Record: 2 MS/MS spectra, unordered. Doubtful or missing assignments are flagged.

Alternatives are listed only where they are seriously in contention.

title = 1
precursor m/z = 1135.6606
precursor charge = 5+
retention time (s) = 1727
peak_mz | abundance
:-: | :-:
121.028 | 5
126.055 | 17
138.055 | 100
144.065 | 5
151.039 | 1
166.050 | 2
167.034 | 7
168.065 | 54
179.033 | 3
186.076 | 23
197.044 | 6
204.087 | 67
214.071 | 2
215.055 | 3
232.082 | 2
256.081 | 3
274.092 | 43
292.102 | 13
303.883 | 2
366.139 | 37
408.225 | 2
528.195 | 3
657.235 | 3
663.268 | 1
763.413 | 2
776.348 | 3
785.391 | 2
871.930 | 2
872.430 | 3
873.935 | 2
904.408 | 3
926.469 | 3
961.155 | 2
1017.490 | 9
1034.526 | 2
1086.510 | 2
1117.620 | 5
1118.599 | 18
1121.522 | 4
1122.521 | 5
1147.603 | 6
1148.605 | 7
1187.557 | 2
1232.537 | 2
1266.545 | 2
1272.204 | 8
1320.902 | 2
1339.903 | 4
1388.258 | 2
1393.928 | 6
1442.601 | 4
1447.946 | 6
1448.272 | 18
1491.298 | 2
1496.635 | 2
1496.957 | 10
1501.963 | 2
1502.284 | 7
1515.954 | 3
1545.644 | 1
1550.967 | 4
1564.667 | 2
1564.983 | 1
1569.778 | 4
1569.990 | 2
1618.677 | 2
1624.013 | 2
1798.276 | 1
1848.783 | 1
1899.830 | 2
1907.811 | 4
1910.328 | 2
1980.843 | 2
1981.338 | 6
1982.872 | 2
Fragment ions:
y4	408.225
y7	763.413
y8	926.469
y9	1086.510
y10	1187.557
HexNAc fragment oxonium	138.055
HexNAc fragment oxonium	144.065
HexNAc-2H2O oxonium	168.065
HexNAc-H2O oxonium	186.076
HexNAc oxonium	204.087
HexHexNAc oxonium	366.139
Hex2HexNAc oxonium	528.195
Y1+++	1272.204
Y1+Fuc+++	1320.902
Y2+++	1339.903
Y3+++	1393.928
Y4+++	1447.946
Y5+++	1501.963
Y1++	1907.811
Y1+Fuc++	1980.843
Y4+++ iso1	1448.272
Y1+Fuc++ iso1	1981.338
Assignment: SC(cam)QDINEC(cam)EHRNHTC(cam)NLQQTC(cam)YNLQGGFK carrying about 2061 Da of N-glycan of unsettled composition, taking the precursor as the M+2 isotope peak (highly likely)

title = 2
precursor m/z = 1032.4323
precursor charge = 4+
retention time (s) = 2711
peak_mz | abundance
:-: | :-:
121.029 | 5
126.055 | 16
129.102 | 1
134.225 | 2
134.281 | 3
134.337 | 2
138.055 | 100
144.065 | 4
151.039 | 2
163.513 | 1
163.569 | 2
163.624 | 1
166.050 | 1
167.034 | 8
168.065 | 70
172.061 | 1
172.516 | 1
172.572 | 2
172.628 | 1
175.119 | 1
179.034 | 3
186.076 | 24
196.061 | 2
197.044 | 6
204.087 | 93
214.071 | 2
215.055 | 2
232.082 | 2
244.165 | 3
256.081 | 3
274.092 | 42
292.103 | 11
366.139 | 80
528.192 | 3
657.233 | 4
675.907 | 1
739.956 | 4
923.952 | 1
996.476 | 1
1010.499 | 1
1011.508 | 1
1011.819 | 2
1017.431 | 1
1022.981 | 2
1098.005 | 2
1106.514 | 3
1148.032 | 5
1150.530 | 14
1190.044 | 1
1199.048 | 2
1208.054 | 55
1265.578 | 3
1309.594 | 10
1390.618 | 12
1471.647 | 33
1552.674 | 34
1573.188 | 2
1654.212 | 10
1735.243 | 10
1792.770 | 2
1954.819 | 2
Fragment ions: -
Assignment: not identified

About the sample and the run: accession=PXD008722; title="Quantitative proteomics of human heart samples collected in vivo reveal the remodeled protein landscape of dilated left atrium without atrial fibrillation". The sample is from Homo sapiens. Conditions of this sample: material: right atrium biopsy; clinical group: mitral valve regurgitation; fraction: 7. The protein sample was treated with trypsin for digestion. The instrument in this experiment was Q Exactive; ions were fragmented by HCD.